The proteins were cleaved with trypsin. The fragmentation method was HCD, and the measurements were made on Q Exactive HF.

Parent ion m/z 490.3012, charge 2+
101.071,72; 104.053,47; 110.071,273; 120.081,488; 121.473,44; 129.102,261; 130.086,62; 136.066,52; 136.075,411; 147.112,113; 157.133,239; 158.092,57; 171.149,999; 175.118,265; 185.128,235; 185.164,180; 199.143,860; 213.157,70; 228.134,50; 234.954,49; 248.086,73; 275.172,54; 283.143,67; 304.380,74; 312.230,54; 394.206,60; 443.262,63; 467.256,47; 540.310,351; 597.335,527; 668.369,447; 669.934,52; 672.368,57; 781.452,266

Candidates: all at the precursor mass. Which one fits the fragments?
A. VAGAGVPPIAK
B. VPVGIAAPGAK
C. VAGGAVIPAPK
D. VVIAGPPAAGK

D, peptide VVIAGPPAAGK.

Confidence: confident
Fragment matches: [(129.102, "y(1)-H2O"), (130.086, "y(1)-NH3"), (147.112, "y(1)"), (157.133, "int IA-CO"), (171.149, "a(2)"), (185.128, "int IA"), (185.164, "int VI-CO"), (199.143, "b(2)"), (213.157, "int VI"), (275.172, "y(3)"), (312.230, "b(3)"), (394.206, "int PPAAG"), (443.262, "y(5)"), (540.310, "y(6)"), (597.335, "y(7)"), (668.369, "y(8)"), (781.452, "y(9)")]